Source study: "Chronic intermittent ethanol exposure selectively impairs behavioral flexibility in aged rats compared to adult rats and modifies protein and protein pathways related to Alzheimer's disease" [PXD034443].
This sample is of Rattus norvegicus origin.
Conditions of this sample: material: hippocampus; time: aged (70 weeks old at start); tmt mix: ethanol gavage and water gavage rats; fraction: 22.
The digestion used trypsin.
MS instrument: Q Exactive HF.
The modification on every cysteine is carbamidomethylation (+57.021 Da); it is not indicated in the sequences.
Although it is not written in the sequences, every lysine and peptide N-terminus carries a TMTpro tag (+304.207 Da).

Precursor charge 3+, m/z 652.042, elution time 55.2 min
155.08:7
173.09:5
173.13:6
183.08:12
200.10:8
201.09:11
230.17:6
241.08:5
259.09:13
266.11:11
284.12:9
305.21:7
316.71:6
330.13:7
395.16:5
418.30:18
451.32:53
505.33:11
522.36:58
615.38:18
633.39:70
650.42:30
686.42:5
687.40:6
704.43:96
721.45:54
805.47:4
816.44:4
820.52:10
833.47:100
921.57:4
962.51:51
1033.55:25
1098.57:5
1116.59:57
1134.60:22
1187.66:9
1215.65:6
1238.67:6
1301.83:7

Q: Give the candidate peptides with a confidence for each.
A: {"LSQAEEATVAQAK": "99%"}

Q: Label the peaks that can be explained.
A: 451.32 -> y1, 522.36 -> y2, 650.42 -> y3, 721.45 -> y4, 820.52 -> y5, 921.57 -> y6, 418.30 -> b1, 505.33 -> b2, 633.39 -> b3, 704.43 -> b4, 833.47 -> b5, 962.51 -> b6, 1033.55 -> b7, 1134.60 -> b8, 615.38 -> b3-H2O, 686.42 -> b4-H2O, 687.40 -> b4-NH3, 816.44 -> b5-NH3, 1116.59 -> b8-H2O, 1215.65 -> b9-H2O, 805.47 -> a5, 155.08 -> int(AT-H2O), 173.09 -> int(AT), 183.08 -> int(AE-H2O), 200.10 -> int(QA), 201.09 -> int(AE), 241.08 -> int(EE-H2O), 259.09 -> int(EE), 330.13 -> int(AEE), 305.21 -> intact tag

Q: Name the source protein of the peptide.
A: A-kinase anchor protein 5 (Akap5, P24587), residues 350 to 362.

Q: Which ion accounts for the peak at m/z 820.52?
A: Peak m/z 820.52 -> y5: the last 5 residues (VAQAK), charge 1+.

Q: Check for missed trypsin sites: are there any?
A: Missed cleavages: none.

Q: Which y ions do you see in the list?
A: y1, y2, y3, y4, y5 and y6.